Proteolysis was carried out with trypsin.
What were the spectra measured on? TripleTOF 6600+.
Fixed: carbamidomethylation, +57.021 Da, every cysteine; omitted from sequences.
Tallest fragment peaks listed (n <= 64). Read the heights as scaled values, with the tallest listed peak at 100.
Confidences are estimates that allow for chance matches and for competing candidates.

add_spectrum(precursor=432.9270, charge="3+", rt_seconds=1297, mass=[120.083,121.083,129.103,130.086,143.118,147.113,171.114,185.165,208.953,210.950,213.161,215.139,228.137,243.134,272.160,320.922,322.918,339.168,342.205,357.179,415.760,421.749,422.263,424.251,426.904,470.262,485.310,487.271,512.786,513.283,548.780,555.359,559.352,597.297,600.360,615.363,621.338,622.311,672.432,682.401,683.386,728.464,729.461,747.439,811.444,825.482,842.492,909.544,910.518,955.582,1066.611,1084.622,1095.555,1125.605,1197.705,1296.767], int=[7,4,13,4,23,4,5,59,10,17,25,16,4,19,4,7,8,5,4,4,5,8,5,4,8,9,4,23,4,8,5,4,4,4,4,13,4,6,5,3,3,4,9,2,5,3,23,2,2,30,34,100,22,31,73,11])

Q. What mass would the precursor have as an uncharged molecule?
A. 1295.759 Da. Working: subtract the proton mass 1.00728 from the m/z, then multiply by 3.

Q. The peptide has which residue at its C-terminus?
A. K, lysine.

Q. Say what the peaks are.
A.
129.103  y_1-H2O
130.086  y_1-NH3
147.113  y_1
185.165  a_2
213.161  b_2
215.139  int. LE-CO
228.137  int. IN
243.134  int. LE
339.168  int. EIN-H2O
342.205  b_3
357.179  int. EIN
421.749  y_7^2+
470.262  int. LEIN
487.271  y_4
615.363  y_5
842.492  y_7
955.582  y_8
1066.611  y_9-H2O
1084.622  y_9
1197.705  y_10
1296.767  precursor

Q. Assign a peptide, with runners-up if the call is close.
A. VLEINIKPGWK
Estimated probability: 0.99
Other contenders: none in contention

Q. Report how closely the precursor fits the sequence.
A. Error in ppm: -0.8 (calculated m/z 432.9273).

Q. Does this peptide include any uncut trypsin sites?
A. None.